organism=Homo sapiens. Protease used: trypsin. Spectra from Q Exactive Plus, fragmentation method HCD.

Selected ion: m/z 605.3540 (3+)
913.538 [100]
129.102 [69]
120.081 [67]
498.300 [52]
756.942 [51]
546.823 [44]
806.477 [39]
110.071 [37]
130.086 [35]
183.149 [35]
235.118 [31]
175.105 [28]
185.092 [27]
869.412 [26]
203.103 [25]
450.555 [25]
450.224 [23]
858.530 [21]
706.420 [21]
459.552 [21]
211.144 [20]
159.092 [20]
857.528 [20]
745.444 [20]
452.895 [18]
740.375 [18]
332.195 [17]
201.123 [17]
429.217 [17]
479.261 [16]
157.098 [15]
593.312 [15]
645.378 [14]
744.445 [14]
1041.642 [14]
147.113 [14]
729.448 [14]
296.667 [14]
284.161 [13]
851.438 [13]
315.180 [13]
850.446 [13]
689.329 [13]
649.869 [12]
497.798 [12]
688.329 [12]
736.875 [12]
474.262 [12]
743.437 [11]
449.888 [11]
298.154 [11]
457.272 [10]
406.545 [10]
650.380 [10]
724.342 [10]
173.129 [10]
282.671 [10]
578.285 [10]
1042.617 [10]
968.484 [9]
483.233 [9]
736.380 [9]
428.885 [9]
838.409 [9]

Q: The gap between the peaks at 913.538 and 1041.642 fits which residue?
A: They sit 128.104 apart, and that matches lysine (K) (residue mass 128.095).

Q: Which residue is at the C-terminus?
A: Lysine, symbol K.

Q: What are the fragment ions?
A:
y1 +K	147.113
y7	729.448
y9 +PS	913.538
y9 2+	457.272
y10 +K	1041.642
y13 2+ +LAW	706.420
y14 2+ +T	756.942
y15 2+ +V	806.477
b2 +TT	203.103
y1-H2O	129.102
y1-NH3	130.086
b2-H2O	185.092
b3-H2O	284.161
a2	175.105
immonium W	159.092

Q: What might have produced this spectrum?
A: TTVTLAWKPSPTASLLK
Estimated probability: 0.99

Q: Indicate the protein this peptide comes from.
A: Protein NDNF (NDNF, Q8TB73), residues 190 to 206.